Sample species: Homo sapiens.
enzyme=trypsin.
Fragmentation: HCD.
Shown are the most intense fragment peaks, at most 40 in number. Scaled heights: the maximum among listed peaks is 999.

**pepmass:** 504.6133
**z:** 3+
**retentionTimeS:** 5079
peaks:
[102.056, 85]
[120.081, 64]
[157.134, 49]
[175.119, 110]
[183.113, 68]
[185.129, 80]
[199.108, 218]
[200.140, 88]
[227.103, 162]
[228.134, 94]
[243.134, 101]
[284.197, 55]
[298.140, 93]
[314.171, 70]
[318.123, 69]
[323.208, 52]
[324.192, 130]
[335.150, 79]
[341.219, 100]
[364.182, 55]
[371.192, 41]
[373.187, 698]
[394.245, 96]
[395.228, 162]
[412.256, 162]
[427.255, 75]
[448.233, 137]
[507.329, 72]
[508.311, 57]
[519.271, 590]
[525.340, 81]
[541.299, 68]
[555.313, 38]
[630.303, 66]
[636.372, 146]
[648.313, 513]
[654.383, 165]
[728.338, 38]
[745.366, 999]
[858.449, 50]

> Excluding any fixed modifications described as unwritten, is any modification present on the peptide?
Yes. On the peptide: carbamidomethylation on C12.

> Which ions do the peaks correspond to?
102.06: immonium E, 157.13: internal-LA-28, 175.12: y1, 185.13: internal-LA, 199.11: internal-PE-28, 200.14: a2, 227.10: internal-PE, 228.13: b2, 243.13: internal-LE, 284.20: internal-VLA, 298.14: internal-PEA, 314.17: internal-ALE, 318.12: y2-17, 323.21: b3-18, 324.19: b3-17, 335.15: y2, 341.22: b3, 364.18: y6-18^2, 373.19: y6^2, 394.25: b4-18, 395.23: b4-17, 412.26: b4, 427.26: internal-LALE, 448.23: y3, 507.33: b5-18, 508.31: b5-17, 519.27: y4, 525.34: b5, 630.30: y5-18, 636.37: b6-18, 648.31: y5, 654.38: b6, 728.34: y6-17, 745.37: y6, 858.45: y7

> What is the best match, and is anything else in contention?
QVLALELPEALC(cam)R
Match confidence: confident

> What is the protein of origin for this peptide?
Peptide deformylase, mitochondrial (PDF, Q9HBH1), residues 121 to 133.

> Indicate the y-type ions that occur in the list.
y1, y2, y3, y4, y5, y6 and y7.

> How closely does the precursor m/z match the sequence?
Compared with the calculated m/z (504.6132), the error amounts to +0.2 ppm.